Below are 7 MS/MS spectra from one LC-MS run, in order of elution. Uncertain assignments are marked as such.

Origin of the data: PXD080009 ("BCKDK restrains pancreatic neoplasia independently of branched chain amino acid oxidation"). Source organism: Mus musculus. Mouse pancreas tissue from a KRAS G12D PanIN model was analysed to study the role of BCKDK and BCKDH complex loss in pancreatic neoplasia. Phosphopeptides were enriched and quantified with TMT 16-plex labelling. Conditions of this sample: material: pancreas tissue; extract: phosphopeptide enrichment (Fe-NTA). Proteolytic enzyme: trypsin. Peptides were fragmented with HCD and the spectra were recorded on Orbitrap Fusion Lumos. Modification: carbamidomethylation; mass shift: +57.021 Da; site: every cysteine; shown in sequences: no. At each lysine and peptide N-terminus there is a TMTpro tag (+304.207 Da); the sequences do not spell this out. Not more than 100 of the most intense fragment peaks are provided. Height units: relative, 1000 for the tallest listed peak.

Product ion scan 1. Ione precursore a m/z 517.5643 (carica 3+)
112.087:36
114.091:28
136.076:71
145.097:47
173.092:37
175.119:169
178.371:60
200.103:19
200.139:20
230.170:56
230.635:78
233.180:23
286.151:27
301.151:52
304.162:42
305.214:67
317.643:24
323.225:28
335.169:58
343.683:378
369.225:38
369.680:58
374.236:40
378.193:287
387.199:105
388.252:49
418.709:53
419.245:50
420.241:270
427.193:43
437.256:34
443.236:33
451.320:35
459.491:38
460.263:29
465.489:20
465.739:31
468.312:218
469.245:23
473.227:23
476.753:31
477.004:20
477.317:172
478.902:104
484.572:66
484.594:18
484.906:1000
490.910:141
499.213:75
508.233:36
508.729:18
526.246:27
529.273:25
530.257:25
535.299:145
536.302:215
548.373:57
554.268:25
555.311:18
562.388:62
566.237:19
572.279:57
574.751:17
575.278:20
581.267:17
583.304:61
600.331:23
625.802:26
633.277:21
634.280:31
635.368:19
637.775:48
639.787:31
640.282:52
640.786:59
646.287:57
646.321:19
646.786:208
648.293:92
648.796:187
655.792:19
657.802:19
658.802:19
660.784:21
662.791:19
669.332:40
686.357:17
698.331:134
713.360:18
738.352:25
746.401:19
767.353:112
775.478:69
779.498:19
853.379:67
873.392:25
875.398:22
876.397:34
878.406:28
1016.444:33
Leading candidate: DYDS(ph)PERER
Assignment confidence: secure
Alternatives: -
Theoretical neutral mass: 1549.6735 Da
Observed mass: 1549.671 Da
Peak assignments:
mz,ion
112.087,immonium R-NH3
136.076,immonium Y
175.119,y1
230.635,y3(2+)
286.151,y2-H2O
304.162,y2
305.214,intact tag
335.169,y5-NH3(2+)
343.683,y5(2+)
378.193,y6-H3PO4(2+)
420.241,b1
443.236,y3-NH3
460.263,y3
484.906,precursor-H3PO4(3+)
555.311,a2
572.279,y4-NH3
575.278,b7-H3PO4(2+)
583.304,b2
669.332,y5-NH3
686.357,y5
698.331,b3
767.353,b4-H3PO4

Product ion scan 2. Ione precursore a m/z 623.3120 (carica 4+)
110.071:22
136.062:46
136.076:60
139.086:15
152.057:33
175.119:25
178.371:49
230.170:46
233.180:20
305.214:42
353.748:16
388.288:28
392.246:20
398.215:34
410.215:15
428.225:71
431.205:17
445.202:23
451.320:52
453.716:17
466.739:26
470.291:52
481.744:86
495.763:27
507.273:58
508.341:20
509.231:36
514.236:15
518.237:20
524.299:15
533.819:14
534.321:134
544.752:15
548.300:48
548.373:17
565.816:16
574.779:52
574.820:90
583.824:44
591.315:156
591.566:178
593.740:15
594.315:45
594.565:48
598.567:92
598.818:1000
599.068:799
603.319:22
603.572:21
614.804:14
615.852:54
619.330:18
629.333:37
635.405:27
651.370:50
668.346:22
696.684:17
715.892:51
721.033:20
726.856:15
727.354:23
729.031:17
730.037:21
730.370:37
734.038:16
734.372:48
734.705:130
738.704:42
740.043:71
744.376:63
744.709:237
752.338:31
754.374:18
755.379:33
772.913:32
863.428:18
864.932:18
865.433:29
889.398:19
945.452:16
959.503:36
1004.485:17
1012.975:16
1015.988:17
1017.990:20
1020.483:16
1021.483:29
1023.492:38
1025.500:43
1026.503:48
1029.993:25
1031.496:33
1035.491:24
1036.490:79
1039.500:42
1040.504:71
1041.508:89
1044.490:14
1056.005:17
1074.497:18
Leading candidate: SDKQYAENYTRPS(ph)SR
Assignment confidence: uncertain
Alternatives: SDKQYAENYTRPSS(ph)R, uncertain; SDKQYAENYT(ph)RPSSR, outside chance
Same sequence; the site is what is uncertain.
Observed mass: 2489.219 Da
Peak assignments (top candidate):
mz,ion
136.076,immonium Y
175.119,y1
305.214,intact tag
392.246,b1
428.225,y4-H3PO4
470.291,b3(2+)
481.744,y8-H3PO4(2+)
507.273,b2
534.321,b4(2+)
598.818,precursor-H3PO4(4+)
599.068,precursor-H3PO4(4+) iso1
615.852,b5(2+)
651.370,b6(2+)
715.892,b7(2+)
772.913,b8(2+)

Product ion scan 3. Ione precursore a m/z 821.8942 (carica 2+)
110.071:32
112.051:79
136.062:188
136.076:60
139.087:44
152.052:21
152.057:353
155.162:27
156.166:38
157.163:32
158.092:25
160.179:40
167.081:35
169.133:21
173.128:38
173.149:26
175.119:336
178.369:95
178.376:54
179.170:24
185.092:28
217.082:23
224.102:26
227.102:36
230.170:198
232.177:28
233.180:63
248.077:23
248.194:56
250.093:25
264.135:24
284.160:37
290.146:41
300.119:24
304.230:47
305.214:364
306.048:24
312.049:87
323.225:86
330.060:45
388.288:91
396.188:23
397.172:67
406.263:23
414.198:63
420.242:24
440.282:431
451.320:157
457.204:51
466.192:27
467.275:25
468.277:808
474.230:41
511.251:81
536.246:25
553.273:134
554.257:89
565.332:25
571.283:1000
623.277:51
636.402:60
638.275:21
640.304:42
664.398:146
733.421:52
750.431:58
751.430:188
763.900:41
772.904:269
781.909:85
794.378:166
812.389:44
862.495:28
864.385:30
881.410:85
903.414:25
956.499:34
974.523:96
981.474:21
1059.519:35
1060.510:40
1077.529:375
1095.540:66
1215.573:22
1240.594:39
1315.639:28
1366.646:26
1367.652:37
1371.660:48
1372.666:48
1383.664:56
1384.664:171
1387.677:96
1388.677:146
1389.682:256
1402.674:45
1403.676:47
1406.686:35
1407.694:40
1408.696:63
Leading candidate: YPVSPGS(ph)PPSDR
Assignment confidence: secure
Alternatives: -
Theoretical neutral mass: 1641.7724 Da
Observed mass: 1641.774 Da
Peak assignments:
mz,ion
136.076,immonium Y
158.092,y1-NH3
167.081,internal SP-H2O
175.119,y1
185.092,internal SP
284.160,internal PVS
290.146,y2
300.119,internal PSD
305.214,intact tag
397.172,internal PPSD
440.282,a1
457.204,y4-NH3
468.277,b1
474.230,y4
553.273,y5-H2O
554.257,y5-NH3
565.332,b2
571.283,y5
636.402,a3
640.304,y6-H3PO4
664.398,b3
733.421,b4-H2O
751.430,b4
772.904,precursor-H3PO4(2+)
794.378,y8-H3PO4
881.410,y9-H3PO4
974.523,b7-H3PO4
1077.529,y11-H3PO4

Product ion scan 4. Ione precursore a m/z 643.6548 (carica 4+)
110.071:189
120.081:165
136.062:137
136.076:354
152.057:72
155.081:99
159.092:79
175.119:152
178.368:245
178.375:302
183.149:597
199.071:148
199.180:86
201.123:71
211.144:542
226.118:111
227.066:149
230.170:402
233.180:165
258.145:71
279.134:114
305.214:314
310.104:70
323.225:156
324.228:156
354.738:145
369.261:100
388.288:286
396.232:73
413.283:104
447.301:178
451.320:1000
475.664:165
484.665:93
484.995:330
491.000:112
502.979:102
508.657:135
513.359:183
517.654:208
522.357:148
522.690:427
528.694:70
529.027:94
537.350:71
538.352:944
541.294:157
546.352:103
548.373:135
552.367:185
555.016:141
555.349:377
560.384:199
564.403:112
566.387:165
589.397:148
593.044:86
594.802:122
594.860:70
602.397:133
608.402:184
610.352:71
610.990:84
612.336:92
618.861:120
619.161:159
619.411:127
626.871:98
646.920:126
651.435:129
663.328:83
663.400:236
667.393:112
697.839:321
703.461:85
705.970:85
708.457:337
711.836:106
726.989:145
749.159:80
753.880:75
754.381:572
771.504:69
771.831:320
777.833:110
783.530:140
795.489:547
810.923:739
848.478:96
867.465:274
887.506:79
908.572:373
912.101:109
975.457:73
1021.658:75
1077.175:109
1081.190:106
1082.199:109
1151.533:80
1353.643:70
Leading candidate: KKS(ph)TIIISGISK
Assignment confidence: favoured
Alternatives: KKST(ph)IIISGISK, outside chance
Same sequence; the site is what is uncertain.
Observed mass: 2570.590 Da
Peak assignments (top candidate):
mz,ion
258.145,internal ISG
305.214,intact tag
369.261,b1(2+)
451.320,y1
517.654,b5(3+)
538.352,y2
555.349,b6(3+)
593.044,b7(3+)
619.161,precursor-H3PO4(4+)
619.411,precursor-H3PO4(4+) iso1
651.435,y3
708.457,y4
726.989,b5-H3PO4(2+)
783.530,b6-H3PO4(2+)
795.489,y5
908.572,y6
912.101,b9-H3PO4(2+)
1021.658,y7

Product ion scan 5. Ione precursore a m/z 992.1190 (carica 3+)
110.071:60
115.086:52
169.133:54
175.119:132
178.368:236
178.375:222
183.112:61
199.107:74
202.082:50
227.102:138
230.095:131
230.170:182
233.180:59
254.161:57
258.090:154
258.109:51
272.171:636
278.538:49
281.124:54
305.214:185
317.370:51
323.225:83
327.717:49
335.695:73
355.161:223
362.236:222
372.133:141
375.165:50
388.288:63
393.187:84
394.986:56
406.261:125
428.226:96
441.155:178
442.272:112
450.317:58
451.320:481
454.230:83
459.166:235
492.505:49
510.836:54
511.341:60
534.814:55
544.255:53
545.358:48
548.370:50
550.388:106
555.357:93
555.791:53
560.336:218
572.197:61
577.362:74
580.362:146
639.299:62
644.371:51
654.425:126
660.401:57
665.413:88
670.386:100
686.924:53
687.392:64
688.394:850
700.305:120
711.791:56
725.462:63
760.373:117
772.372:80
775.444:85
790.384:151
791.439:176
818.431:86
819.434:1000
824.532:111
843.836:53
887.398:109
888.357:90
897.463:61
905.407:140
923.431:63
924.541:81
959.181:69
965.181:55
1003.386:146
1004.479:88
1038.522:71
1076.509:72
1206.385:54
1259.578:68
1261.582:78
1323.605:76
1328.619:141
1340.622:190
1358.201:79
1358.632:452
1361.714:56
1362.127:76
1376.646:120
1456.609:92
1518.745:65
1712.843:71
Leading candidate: GPTQMPCNSLQPEQVDSFQSS(ph)PR
Assignment confidence: secure
Alternatives: -
Theoretical neutral mass: 2973.3323 Da
Observed mass: 2973.335 Da
Peak assignments:
mz,ion
175.119,y1
254.161,y2-H2O
272.171,y2
305.214,intact tag
355.161,internal QPE
362.236,b1
372.133,internal PCN
428.226,y4-H3PO4
454.230,internal PEQV
459.166,internal PCNS
560.336,b3
660.401,a4
670.386,b4-H2O
688.394,b4
700.305,internal PCNSLQ
790.384,y7-H3PO4
791.439,a5
819.434,b5
888.357,y7
905.407,y8-H3PO4
1003.386,y8
1004.479,y9-H3PO4
1076.509,b7
1259.578,b9-H2O
1261.582,y11-H3PO4
1358.632,y12-H3PO4
1456.609,y12
1518.745,b11

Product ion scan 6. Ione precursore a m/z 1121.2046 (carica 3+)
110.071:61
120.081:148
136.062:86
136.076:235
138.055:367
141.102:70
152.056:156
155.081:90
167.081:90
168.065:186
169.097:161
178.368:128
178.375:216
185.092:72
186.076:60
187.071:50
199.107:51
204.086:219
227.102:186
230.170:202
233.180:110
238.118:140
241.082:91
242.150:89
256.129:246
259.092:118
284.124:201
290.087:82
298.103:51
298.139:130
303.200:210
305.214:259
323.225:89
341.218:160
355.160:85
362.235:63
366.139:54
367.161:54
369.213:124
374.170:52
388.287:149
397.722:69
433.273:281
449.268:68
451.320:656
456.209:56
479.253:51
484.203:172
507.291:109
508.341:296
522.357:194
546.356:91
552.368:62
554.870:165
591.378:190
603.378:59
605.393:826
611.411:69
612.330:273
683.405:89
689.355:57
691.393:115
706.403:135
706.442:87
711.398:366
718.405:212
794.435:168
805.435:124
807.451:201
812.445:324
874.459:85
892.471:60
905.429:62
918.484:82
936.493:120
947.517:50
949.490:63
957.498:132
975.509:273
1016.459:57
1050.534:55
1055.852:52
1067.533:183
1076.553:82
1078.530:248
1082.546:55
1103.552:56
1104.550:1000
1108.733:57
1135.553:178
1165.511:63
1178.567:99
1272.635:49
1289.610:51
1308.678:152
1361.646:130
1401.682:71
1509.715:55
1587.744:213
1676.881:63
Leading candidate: GSYVTYEPAEGEPSAILQMETDS(ph)AK
Assignment confidence: secure
Alternatives: -
Theoretical neutral mass: 3360.5970 Da
Observed mass: 3360.592 Da
Peak assignments:
mz,ion
136.076,immonium Y
238.118,internal PSA-H2O
256.129,internal PSA
284.124,internal GEP
298.139,internal EPA
305.214,intact tag
355.160,internal PAEG
362.235,b1
369.213,internal PSAI
449.268,b2
451.320,y1
484.203,internal PAEGE
522.357,y2
591.378,y3-H3PO4
612.330,b3
683.405,a4
689.355,y3
706.403,y4-H3PO4
711.398,b4
794.435,b5-H2O
807.451,y5-H3PO4
812.445,b5
905.429,y5
936.493,y6-H3PO4
947.517,a6
957.498,b6-H2O
975.509,b6
1016.459,y6-H2O
1067.533,y7-H3PO4
1076.553,a7
1104.550,b7
1165.511,y7
1272.635,b9
1308.678,y9-H3PO4
1401.682,b10
1587.744,b12
1676.881,y13-H3PO4

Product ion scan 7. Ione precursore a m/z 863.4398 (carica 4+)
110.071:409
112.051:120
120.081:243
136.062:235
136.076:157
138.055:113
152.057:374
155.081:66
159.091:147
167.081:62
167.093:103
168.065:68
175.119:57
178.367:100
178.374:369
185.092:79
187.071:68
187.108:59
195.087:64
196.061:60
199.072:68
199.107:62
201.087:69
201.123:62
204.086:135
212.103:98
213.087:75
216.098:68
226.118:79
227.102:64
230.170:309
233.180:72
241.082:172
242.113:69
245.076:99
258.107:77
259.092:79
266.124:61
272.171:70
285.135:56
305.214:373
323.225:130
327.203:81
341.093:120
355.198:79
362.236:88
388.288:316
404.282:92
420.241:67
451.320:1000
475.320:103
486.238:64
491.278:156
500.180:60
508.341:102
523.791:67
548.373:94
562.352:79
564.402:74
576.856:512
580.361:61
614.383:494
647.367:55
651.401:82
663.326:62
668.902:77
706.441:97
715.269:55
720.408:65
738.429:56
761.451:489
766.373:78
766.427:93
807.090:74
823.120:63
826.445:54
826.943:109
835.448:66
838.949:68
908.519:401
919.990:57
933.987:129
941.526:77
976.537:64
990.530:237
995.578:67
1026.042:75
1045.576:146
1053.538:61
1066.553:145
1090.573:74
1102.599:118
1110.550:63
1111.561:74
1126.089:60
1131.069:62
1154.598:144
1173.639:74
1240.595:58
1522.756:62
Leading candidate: GIGGMKPSMS(ph)DTNLAEAGHFFYK
Assignment confidence: uncertain
Alternatives: GIGGMKPSMSDT(ph)NLAEAGHFFYK, outside chance; GIGGMKPS(ph)MSDTNLAEAGHFFYK, outside chance
Same sequence; the site is what is uncertain.
Observed mass: 3449.730 Da
Peak assignments (top candidate):
mz,ion
110.071,immonium H
120.081,immonium F
136.076,immonium Y
167.081,internal PS-H2O
167.093,internal GH-CO
185.092,internal PS
195.087,internal GH
201.087,internal AE
216.098,internal TN
258.107,internal EAG
266.124,internal AGH
285.135,internal HF
305.214,intact tag
362.236,b1
451.320,y1
475.320,b2
576.856,b6(2+)
614.383,y2
668.902,b8(2+)
720.408,b5
761.451,y3
826.445,b11-H3PO4(2+)
838.949,precursor-H3PO4(4+)
908.519,y4
933.987,b13-H3PO4(2+)
990.530,b14-H3PO4(2+)
1026.042,b15-H3PO4(2+)
1045.576,y5
1090.573,b16-H3PO4(2+)
1102.599,y6
1126.089,b17-H3PO4(2+)
1154.598,b18-H3PO4(2+)
1173.639,y7